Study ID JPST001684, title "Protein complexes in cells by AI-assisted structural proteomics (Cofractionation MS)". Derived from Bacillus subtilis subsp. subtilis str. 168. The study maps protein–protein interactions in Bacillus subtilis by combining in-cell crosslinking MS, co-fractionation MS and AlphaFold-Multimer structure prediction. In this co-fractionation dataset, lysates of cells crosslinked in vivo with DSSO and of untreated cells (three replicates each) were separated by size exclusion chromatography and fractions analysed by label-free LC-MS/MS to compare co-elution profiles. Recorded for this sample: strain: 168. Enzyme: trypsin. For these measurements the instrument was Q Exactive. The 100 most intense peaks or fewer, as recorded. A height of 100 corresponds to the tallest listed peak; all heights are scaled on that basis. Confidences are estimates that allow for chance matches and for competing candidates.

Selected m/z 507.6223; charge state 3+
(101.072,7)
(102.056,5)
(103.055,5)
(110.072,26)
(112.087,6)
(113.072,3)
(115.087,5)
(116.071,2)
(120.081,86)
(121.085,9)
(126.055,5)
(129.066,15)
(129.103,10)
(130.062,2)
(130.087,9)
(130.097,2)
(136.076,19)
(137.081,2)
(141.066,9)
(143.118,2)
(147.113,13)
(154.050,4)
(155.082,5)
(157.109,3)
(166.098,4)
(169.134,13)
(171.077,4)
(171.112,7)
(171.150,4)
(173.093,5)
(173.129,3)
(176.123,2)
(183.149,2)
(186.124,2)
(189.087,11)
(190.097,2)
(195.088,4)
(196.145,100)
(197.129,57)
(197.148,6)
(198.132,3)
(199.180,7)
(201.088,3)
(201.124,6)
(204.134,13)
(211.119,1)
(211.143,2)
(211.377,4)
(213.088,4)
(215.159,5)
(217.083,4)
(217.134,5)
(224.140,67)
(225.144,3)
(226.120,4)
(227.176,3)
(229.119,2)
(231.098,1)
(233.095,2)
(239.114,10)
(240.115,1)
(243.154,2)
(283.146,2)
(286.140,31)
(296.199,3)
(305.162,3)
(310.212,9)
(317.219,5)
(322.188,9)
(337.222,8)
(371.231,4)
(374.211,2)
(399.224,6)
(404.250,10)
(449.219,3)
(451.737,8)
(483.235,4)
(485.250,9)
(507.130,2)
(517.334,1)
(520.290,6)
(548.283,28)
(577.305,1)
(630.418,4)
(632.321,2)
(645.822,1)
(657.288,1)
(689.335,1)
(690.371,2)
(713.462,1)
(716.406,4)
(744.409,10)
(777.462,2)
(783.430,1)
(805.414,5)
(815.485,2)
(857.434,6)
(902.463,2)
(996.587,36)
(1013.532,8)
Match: ERYVPVM(+15.99)LLSIGK
Match probability: 80%
Other contenders: ERYVPVM(+15.99)LISIGK (10%)
Leucine and isoleucine cannot be told apart here.
Neutral mass: 1519.845 Da
Fragment matches, taking the likeliest candidate: {"548.283": "b4", "136.076": "immonium Y", "204.134": "y2", "147.113": "y1", "404.250": "y4", "744.409": "b6", "129.103": "y1-18", "130.087": "y1-17", "520.290": "a4", "112.087": "immonium R-17", "317.219": "y3", "102.056": "a1", "630.418": "y6", "716.406": "a6", "449.219": "b3", "186.124": "y2-18", "777.462": "y7", "137.081": "immonium Y isotope", "517.334": "y5"}